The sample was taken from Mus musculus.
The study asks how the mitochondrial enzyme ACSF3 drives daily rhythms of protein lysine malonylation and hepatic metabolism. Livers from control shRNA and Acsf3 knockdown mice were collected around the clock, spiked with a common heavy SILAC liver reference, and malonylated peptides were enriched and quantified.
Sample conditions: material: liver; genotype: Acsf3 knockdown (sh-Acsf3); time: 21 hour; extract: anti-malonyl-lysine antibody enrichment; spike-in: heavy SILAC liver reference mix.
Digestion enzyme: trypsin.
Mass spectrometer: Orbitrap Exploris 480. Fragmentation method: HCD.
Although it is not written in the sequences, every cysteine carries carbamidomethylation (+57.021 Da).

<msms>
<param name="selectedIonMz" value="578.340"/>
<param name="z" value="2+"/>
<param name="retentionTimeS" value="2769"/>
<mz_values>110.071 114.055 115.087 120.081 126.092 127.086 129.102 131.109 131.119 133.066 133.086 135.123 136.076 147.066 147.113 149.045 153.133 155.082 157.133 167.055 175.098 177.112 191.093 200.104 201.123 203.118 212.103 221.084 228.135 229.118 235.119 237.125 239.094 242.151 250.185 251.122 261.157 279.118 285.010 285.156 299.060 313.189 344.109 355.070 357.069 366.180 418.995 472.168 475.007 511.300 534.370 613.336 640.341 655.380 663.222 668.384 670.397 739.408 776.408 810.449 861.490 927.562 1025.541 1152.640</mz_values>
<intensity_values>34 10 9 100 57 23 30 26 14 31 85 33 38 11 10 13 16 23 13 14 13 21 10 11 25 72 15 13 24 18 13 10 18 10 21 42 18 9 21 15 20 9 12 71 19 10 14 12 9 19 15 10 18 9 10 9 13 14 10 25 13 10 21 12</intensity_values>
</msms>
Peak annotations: no ion series assigned
Candidates: unassigned
Measured neutral mass: 1154.665 Da